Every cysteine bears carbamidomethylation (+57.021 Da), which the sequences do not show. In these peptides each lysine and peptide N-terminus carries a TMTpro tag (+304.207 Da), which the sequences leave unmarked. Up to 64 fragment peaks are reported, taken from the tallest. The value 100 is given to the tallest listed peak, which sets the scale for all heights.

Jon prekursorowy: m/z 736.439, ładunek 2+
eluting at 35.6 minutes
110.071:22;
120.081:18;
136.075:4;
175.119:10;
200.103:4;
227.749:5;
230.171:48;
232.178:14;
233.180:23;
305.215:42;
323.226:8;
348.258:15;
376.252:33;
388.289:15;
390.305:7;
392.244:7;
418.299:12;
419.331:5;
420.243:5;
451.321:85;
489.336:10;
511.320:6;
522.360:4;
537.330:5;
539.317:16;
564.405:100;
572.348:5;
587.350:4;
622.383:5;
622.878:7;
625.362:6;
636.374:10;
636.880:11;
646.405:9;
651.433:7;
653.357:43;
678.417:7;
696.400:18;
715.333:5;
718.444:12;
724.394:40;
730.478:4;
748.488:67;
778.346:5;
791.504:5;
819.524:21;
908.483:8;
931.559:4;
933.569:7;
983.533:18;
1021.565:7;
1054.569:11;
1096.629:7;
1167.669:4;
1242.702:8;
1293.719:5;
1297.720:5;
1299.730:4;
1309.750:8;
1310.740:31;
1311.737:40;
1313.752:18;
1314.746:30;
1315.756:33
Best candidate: AYNAPSLK
Estimated confidence: 99%
Modified residues: only the fixed ones
Theoretical neutral mass: 1470.8692 Da
Explained intensity: 50%
Backbone bonds with an ion: 7 of 7
From protein: Tyrosyl-DNA phosphodiesterase 1 (TDP1, Q9NUW8)
Residues: 329-336
Residues the ladder does not order: none
Matched peaks:
  136.075 imm. Y
  305.215 intact tag
  348.258 a1
  376.252 b1
  451.321 y1
  511.320 a2
  539.317 b2
  564.405 y2
  625.362 a3
  651.433 y3
  653.357 b3
  696.400 a4
  724.394 b4
  730.478 y4-18
  748.488 y4
  819.524 y5
  908.483 b6
  933.569 y6
  1021.565 b7
  1096.629 y7

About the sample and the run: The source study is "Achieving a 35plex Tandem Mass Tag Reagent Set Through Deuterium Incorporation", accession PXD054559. The sample was obtained from Homo sapiens. The study extends TMTpro isobaric tagging to a 35-plex set by adding deuterium-containing reporter variants, normalising non-deuterated and deuterated channels as separate sub-plexes joined by a bridge channel. The approach was applied to compare protein expression between human cell lines and to a cysteine chemoproteomics experiment for compounds binding Pin1 cysteine-113. Sample conditions: material: cells. Protease used: trypsin. Fragmentation type: HCD.